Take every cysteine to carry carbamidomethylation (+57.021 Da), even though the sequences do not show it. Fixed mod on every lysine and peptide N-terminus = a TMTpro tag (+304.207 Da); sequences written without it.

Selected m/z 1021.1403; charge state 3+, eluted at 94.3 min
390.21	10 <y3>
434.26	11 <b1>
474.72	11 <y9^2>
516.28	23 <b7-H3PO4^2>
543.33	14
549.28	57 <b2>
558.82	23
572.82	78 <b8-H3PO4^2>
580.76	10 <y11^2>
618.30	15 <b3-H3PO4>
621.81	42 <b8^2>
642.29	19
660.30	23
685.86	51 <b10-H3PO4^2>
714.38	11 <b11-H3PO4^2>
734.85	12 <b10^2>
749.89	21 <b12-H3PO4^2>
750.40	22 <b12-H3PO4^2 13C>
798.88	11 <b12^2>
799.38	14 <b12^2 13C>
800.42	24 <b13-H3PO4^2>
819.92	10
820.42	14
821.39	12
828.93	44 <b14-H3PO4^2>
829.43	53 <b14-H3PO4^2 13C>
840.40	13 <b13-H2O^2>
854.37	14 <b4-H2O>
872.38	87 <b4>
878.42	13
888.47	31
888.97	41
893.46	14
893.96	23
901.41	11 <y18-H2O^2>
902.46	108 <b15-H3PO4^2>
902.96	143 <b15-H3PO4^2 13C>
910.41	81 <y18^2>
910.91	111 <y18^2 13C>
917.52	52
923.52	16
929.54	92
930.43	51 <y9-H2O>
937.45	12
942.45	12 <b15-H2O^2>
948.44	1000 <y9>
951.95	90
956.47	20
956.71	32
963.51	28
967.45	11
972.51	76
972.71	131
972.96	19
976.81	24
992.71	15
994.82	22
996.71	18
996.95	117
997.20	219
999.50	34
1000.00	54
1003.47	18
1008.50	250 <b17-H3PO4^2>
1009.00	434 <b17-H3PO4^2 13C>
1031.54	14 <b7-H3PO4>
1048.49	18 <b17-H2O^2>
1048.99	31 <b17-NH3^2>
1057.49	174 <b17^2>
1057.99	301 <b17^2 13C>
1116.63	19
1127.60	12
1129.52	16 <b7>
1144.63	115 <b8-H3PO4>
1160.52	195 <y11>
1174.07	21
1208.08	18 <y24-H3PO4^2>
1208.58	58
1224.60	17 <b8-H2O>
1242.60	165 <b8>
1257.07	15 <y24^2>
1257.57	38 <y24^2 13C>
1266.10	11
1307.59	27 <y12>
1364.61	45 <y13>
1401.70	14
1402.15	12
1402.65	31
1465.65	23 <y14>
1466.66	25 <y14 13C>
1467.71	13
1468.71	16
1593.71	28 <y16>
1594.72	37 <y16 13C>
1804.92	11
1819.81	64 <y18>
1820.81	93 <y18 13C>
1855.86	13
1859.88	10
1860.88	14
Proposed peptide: EDS(ph)RGSLIPEGATGFPDPGSTSENTR - 85% / EDSRGS(ph)LIPEGATGFPDPGSTSENTR - 15%
Chemical formula: C118[13C]7H199N34[15N]2O51P
Theoretical neutral mass: 3060.3998 Da
Precursor error: -0.2 ppm
Matched intensity: 73%
Bonds covered: 12 of 25
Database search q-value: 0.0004
From protein: Dedicator of cytokinesis protein 11 (Dock11, A2AF47)
Position in protein: 1235-1260
Measured neutral mass: 3060.399 Da
Stretches of unproven order: S3-R4, G5-L7, P9-E10, G11-A12, P16-D17, P18-E23, N24-R26

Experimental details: The sample was sourced from Mus musculus. The sample: material: bone marrow-derived macrophages. Digestion of the proteins employed trypsin. The spectra come from Orbitrap Eclipse, and fragmentation was by CID.